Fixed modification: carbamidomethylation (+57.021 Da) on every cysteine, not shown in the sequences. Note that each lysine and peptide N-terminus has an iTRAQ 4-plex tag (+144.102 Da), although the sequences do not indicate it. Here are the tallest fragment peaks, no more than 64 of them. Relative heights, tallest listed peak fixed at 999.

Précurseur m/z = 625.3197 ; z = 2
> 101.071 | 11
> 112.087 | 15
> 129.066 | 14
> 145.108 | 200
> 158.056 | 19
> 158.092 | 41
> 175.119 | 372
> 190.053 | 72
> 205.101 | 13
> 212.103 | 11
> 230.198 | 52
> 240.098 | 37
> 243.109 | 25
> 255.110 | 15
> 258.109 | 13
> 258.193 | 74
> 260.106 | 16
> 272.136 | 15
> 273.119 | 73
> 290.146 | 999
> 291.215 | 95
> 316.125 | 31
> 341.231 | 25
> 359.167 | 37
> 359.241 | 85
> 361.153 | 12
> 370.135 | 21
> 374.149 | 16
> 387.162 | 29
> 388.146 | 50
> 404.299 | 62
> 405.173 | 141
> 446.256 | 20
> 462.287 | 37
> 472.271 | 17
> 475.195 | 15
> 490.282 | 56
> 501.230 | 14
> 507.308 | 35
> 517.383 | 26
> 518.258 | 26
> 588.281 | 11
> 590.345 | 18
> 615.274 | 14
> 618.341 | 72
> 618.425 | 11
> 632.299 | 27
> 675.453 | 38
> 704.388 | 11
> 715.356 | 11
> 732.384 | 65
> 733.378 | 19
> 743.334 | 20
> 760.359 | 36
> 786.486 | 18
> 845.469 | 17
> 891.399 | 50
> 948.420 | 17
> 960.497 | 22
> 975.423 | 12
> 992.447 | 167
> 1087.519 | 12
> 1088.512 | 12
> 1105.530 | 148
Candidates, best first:
- ITMQNLN(+0.98)DR, 0.85
- LTMQNLN(+0.98)DR, 0.15
The I/L forms fit the peaks equally well.
Mods: deamidation on N7
Molecular formula: C48[13C]3H88N15[15N]O18S
Intensity explained: 79%
Bond coverage: 8 of 8
What each peak is for the first candidate:
* 175.119 = y1
* 290.146 = y2
* 405.173 = y3
* 518.258 = y4
* 632.299 = y5
* 760.359 = y6
* 891.399 = y7
* 992.447 = y8
* 258.193 = b1
* 359.241 = b2
* 490.282 = b3
* 618.341 = b4
* 732.384 = b5
* 845.469 = b6
* 960.497 = b7
* 158.092 = y1-NH3
* 272.136 = y2-H2O
* 273.119 = y2-NH3
* 387.162 = y3-H2O
* 388.146 = y3-NH3
* 501.230 = y4-NH3
* 615.274 = y5-NH3
* 743.334 = y6-NH3
* 975.423 = y8-NH3
* 341.231 = b2-H2O
* 472.271 = b3-H2O
* 715.356 = b5-NH3
* 230.198 = a1
* 462.287 = a3
* 590.345 = a4
* 704.388 = a5
* 243.109 = QN internal
* 260.106 = MQ internal
* 361.153 = TMQ internal
* 374.149 = MQN internal
* 475.195 = TMQN internal
* 101.071 = Q immonium
* 112.087 = R-NH3 immonium
* 145.108 = intact tag

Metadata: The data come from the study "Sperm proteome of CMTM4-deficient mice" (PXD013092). The sample material stems from Mus musculus. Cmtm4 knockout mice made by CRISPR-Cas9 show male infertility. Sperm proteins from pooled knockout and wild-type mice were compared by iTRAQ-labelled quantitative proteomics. The sample: material: sperm; itraq mix: Cmtm4 knockout and wild type. The peptides come from proteins digested with trypsin. Data were collected on Q Exactive.